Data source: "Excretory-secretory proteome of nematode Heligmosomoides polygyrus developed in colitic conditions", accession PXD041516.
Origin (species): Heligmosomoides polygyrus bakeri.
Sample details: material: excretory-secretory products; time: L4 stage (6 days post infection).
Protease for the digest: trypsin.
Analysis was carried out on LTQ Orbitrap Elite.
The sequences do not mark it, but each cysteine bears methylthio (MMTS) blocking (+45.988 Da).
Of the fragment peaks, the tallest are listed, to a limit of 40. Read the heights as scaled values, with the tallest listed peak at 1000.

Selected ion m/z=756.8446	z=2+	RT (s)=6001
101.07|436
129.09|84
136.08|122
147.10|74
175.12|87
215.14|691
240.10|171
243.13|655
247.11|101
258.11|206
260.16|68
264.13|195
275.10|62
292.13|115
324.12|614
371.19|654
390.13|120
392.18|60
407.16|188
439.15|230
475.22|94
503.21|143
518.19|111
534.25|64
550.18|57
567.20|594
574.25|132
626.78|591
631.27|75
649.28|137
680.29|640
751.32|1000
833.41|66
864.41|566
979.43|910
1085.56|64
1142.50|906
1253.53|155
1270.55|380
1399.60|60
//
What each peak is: 324.12 -> y2+ +CR | 567.20 -> y4+ +QD | 680.29 -> y5+ +I | 751.32 -> y6+ +A | 864.41 -> y7+ +L | 979.43 -> y8+ +D | 1142.50 -> y9+ +Y | 1270.55 -> y10+ +Q | 1399.60 -> y11+ +E | 243.13 -> b2+ +LE | 371.19 -> b3+ +Q | 534.25 -> b4+ +Y | 649.28 -> b5+ +D | 833.41 -> b7+ +LA | 550.18 -> y4-NH3+ | 1253.53 -> y10-NH3+ | 626.78 -> y10-H2O++ | 631.27 -> b5-H2O+ | 215.14 -> a2+ | 240.10 -> internal EQ-H2O | 258.11 -> internal EQ | 264.13 -> internal QY-CO | 292.13 -> internal QY | 392.18 -> internal YDL | 407.16 -> internal QYD | 101.07 -> Imm-Q | 136.08 -> Imm-Y
Best match: LEQYDLAIQDCR, very strong, 99%
PTMs: only the fixed ones
Elemental formula: C63H101N17O22S2
Precursor error: -0.1 ppm
Protein: SGTA_dimer domain-containing protein (HPBE_LOCUS17593, A0A3P8EAQ4)
Observed mass: 1511.675 Da
Order taken from the database: Q9-D10, C11-R12